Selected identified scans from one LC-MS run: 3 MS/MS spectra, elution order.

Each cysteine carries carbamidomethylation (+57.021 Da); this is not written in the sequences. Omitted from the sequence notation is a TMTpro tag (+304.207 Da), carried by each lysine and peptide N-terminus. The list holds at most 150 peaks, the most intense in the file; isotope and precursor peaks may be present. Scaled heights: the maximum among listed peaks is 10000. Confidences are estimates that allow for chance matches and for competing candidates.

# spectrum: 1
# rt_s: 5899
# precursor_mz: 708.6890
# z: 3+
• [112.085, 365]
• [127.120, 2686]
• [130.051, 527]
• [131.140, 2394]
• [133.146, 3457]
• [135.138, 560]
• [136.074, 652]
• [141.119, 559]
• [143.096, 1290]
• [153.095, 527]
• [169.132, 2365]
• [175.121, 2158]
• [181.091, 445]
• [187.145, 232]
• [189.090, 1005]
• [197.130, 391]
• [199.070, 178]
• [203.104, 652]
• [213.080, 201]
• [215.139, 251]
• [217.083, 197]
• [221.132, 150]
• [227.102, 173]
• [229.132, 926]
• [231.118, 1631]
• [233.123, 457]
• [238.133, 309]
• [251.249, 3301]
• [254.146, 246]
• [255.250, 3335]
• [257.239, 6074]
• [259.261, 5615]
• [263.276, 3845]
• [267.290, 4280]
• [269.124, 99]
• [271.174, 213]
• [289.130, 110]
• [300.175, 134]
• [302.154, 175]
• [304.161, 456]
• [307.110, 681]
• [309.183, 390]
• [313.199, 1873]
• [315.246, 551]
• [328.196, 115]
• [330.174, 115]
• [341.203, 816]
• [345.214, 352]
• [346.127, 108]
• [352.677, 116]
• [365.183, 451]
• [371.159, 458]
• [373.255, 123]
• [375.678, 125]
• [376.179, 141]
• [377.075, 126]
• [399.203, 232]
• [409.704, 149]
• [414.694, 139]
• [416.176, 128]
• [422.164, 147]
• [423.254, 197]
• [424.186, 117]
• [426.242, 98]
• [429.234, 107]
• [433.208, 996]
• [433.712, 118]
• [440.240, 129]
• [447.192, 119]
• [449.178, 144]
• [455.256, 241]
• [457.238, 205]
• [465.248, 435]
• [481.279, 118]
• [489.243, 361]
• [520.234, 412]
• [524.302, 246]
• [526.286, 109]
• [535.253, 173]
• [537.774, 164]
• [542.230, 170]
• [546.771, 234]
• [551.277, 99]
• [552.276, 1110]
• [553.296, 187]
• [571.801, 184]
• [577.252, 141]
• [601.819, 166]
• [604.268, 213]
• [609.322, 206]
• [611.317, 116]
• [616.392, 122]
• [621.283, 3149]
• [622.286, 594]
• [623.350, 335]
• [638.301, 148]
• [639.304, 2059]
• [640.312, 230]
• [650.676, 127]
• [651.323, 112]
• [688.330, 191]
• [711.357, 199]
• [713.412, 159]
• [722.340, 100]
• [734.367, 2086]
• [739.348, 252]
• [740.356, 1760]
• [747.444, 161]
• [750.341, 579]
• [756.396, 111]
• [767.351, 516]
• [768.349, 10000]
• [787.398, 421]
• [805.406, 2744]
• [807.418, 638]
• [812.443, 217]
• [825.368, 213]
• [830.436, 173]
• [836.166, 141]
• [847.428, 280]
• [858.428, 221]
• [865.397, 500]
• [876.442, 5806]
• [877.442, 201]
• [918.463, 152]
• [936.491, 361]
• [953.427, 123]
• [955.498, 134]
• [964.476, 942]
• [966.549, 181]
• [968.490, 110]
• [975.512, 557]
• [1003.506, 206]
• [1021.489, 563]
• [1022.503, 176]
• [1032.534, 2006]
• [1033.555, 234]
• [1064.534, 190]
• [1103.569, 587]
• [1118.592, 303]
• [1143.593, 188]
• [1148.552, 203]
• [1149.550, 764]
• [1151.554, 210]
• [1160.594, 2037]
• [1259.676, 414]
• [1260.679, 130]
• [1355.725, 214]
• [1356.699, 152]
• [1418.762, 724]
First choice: CSSEPVGAGVAALTSEER (99%)
PTMs: only the fixed ones; Intensity explained: 50%; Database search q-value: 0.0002; Residues whose order the peaks leave open: none
Interpreted peaks: 175.121 (y1), 304.161 (y2), 433.208 (y3), 520.234 (y4), 621.283 (y5), 734.367 (y6), 805.406 (y7), 876.442 (y8), 975.512 (y9), 1032.534 (y10), 1103.569 (y11), 1160.594 (y12), 1259.676 (y13), 1356.699 (y14), 465.248 (b1), 552.276 (b2), 639.304 (b3), 768.349 (b4), 865.397 (b5), 964.476 (b6), 1021.489 (b7), 1149.550 (b9), 416.176 (y3-NH3), 604.268 (y5-NH3), 787.398 (y7-H2O), 858.428 (y8-H2O), 571.801 (y12-H2O^2), 750.341 (b4-H2O), 611.317 (a3), 740.356 (a4), 169.132 (int(PV-CO)), 187.145 (int(LT-CO)), 197.130 (int(PV)), 199.070 (int(SE-H2O)), 215.139 (int(LT)), 217.083 (int(SE)), 227.102 (int(EP)), 346.127 (int(SEE)), 481.279 (int(PVGAGV)), 127.120 (tag reporter), 131.140 (tag reporter), 133.146 (tag reporter), 622.286 (y5 isotope), 640.312 (b3 isotope), 877.442 (y8 isotope), 1260.679 (y13 isotope)

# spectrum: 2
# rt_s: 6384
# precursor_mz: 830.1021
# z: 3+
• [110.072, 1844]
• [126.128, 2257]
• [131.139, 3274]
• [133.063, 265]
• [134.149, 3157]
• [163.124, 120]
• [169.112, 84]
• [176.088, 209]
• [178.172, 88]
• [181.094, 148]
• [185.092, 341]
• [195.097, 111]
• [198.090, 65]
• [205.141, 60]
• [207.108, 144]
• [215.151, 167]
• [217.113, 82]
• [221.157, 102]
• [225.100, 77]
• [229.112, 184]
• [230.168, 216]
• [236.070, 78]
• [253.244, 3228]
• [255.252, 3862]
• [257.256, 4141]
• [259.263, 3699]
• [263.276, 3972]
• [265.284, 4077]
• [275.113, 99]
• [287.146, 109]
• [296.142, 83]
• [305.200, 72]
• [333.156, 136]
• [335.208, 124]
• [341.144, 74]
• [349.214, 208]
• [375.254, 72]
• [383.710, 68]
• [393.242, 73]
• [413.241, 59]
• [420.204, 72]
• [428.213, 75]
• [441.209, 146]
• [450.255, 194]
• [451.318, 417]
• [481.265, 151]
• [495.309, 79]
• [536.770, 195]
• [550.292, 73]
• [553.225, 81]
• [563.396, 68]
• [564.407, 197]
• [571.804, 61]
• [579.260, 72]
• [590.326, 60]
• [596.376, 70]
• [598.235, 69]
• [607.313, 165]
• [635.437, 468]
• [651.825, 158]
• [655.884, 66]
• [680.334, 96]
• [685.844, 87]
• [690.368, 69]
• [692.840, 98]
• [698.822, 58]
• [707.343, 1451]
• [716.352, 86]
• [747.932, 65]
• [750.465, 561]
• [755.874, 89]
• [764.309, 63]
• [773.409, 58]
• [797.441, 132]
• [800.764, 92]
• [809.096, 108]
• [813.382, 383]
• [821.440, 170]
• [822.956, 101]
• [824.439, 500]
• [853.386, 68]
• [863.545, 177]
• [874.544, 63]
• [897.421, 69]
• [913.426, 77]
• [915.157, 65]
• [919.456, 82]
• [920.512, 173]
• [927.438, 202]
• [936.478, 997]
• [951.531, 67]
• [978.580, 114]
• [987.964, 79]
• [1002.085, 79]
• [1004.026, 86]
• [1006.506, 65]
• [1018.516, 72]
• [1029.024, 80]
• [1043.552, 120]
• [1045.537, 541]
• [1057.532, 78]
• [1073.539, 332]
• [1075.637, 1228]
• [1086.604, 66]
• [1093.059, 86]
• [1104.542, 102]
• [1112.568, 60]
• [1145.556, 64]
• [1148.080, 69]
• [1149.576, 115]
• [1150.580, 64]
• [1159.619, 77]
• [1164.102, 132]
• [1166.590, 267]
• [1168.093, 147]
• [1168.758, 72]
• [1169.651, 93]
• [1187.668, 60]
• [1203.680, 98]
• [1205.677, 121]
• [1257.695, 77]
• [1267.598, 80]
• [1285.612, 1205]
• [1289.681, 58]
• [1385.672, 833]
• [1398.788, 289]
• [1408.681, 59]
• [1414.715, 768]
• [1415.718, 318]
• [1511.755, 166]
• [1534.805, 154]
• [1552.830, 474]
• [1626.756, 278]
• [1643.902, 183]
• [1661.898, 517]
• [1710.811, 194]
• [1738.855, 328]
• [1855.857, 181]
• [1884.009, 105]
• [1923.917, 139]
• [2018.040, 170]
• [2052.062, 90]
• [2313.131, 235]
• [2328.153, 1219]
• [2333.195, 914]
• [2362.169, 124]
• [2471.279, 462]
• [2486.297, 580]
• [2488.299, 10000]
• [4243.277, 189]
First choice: MNGTLDHPDQPDLDAIK (99%)
PTMs: only the fixed ones; Intensity explained: 44%; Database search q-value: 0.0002; Protein: CUGBP Elav-like family member 1 isoform X1 (Celf1, A0A9J7GB75); Protein positions: 28-44; Residues whose order the peaks leave open: M1-N2, T4-L5, P8-D9
Interpreted peaks: 451.318 (y1), 564.407 (y2), 635.437 (y3), 750.465 (y4), 863.545 (y5), 978.580 (y6), 1075.637 (y7), 1203.680 (y8), 1552.830 (y11), 550.292 (b2), 607.313 (b3), 821.440 (b5), 936.478 (b6), 1073.539 (b7), 1285.612 (b9), 707.343 (b10^2), 755.874 (b11^2), 813.382 (b12^2), 1738.855 (b13), 927.438 (b14^2), 1534.805 (y11-H2O), 1018.516 (y16-NH3^2), 690.368 (b4-H2O), 919.456 (b6-NH3), 1267.598 (b9-H2O), 698.822 (b10-NH3^2), 1045.537 (a7), 824.439 (precursor-NH3^3), 2488.299 (precursor), 110.072 (imm. H), 126.128 (tag reporter), 131.139 (tag reporter), 134.149 (tag reporter)

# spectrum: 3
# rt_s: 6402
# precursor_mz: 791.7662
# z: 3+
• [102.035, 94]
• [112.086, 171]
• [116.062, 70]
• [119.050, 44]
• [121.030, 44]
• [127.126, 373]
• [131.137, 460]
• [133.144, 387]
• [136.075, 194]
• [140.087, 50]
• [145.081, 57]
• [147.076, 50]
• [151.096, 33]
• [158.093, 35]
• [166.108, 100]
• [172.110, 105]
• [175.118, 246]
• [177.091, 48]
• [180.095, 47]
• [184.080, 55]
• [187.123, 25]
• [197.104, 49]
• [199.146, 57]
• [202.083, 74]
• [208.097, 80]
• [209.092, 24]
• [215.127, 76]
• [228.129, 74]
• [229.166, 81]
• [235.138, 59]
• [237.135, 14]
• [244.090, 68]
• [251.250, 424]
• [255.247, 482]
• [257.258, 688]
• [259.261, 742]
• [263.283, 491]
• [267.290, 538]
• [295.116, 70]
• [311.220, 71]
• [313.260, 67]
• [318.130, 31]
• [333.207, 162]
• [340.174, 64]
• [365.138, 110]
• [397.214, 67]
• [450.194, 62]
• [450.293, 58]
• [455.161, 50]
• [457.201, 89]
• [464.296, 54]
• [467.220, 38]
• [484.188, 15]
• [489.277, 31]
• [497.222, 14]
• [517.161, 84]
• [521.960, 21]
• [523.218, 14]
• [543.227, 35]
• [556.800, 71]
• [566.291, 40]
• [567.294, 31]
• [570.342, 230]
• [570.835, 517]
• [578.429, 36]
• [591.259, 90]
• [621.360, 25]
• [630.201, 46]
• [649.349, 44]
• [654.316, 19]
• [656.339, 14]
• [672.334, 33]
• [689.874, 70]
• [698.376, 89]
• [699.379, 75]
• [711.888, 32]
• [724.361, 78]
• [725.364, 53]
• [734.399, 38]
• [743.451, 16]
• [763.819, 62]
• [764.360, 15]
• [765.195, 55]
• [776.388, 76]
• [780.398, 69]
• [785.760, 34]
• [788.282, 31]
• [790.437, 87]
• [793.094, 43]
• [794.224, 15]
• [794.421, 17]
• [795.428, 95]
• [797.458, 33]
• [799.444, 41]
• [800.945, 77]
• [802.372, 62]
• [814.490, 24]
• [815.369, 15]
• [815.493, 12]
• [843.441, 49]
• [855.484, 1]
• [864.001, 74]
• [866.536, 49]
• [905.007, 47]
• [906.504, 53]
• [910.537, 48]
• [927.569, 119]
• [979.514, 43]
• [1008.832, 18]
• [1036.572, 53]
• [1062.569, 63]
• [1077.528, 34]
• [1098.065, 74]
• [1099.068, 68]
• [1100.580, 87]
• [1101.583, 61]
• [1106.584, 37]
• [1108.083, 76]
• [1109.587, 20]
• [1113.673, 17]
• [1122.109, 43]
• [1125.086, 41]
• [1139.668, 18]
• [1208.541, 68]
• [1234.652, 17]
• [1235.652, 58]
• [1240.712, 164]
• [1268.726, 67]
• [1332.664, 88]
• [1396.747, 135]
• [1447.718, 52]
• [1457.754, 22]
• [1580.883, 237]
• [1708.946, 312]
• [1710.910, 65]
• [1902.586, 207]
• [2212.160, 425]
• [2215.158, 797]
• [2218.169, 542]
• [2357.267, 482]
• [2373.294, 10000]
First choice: RPGQALPDQEALQVVYER (90%)
PTMs: only the fixed ones; Intensity explained: 54%; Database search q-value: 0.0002; Residues whose order the peaks leave open: R1-Q4, P7-D8, Y16-E17
Interpreted peaks: 175.118 (y1), 467.220 (y3), 566.291 (y4), 397.214 (y6^2), 906.504 (y7), 489.277 (y8^2), 1106.584 (y9), 1234.652 (y10), 780.398 (y13^2), 743.451 (b4), 814.490 (b5), 927.569 (b6), 464.296 (b6^2), 1139.668 (b8), 1396.747 (b10), 734.399 (b11^2), 1580.883 (b12), 1708.946 (b13), 158.093 (y1-NH3), 450.194 (y3-NH3), 776.388 (y6-NH3), 1332.664 (y11-NH3), 797.458 (b5-NH3), 910.537 (b6-NH3), 689.874 (b10-H2O^2), 785.760 (precursor-H2O^3), 2373.294 (precursor), 112.086 (imm. R-NH3), 136.075 (imm. Y), 127.126 (tag reporter), 131.137 (tag reporter), 133.144 (tag reporter), 567.294 (y4 isotope), 815.493 (b5 isotope)

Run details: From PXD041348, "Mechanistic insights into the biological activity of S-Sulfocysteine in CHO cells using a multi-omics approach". The sample analysed here came from Cricetulus griseus. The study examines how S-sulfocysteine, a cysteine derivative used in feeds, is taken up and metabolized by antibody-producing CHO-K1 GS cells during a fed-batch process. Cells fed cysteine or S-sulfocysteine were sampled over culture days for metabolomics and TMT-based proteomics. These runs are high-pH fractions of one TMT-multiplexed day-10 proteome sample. The digestion used trypsin. Instrument of acquisition: timsTOF Pro.